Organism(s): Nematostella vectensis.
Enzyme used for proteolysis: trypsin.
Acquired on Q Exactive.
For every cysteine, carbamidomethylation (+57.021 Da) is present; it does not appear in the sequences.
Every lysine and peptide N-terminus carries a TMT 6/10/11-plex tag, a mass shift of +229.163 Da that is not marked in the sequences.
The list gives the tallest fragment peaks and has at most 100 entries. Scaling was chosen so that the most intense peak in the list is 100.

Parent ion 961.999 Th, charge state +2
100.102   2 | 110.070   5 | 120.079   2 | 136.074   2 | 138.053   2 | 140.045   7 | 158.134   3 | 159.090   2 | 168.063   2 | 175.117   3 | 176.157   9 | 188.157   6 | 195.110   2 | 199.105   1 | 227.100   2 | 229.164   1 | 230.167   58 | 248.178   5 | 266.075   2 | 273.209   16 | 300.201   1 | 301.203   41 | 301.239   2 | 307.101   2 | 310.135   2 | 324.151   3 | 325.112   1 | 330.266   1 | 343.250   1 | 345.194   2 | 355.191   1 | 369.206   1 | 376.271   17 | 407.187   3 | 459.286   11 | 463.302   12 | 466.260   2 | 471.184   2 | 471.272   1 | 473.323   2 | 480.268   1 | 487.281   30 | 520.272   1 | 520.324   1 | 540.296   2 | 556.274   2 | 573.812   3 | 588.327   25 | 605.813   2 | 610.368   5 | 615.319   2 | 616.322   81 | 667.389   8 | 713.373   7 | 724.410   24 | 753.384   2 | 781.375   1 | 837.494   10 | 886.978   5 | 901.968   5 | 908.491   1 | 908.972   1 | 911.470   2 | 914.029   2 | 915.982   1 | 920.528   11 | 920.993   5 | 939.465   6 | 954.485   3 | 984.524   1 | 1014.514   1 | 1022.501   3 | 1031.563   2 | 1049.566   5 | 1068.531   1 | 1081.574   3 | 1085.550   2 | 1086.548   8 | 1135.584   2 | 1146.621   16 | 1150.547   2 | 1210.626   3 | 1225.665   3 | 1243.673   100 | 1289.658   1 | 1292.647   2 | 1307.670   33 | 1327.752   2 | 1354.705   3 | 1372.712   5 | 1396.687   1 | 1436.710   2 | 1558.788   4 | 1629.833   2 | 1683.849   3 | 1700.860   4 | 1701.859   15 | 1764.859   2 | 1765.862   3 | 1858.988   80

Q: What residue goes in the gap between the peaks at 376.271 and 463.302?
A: A difference of 87.031 is observed; it matches serine (S), residue mass 87.032.

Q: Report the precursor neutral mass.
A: The calculation (m/z − 1.00728) × 2 returns 1921.983 Da.

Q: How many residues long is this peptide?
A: It has 13 residues.

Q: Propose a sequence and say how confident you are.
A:
  AWEPPEM[Oxidation]IGGFSK (prob. 99%)

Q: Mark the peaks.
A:
  120.08 immonium F
  159.09 immonium W
  195.11 int(PP)
  199.11 int(EP-28)
  227.10 int(EP)
  230.17 whole tag
  273.21 a1
  301.20 b1
  324.15 int(EPP)
  376.27 y1
  459.29 a2
  463.30 y2
  471.18 int(PPEM[Oxidation])
  487.28 b2
  573.81 y9-64^2
  588.33 a3
  605.81 y9^2
  610.37 y3
  616.32 b3
  667.39 y4
  713.37 b4
  724.41 y5
  837.49 y6
  911.47 a6
  920.53 y7-64
  939.47 b6
  984.52 y7
  1022.50 b7-64
  1049.57 y8-64
  1135.58 b8-64
  1146.62 y9-64
  1210.63 y9
  1243.67 y10-64
  1289.66 y10-18
  1307.67 y10
  1372.71 y11-64
  1396.69 b11-64
  1436.71 y11
  1558.79 y12-64

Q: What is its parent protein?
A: JmjC domain-containing protein (NEMVEDRAFT_v1g172835, A7SPF6), residues 209 to 221.

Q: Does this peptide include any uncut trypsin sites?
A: Count: 0.

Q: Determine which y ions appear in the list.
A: y1, y2, y3, y4, y5, y6, y7, y9, y10 and y11.

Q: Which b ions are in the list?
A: b1, b2, b3, b4 and b6.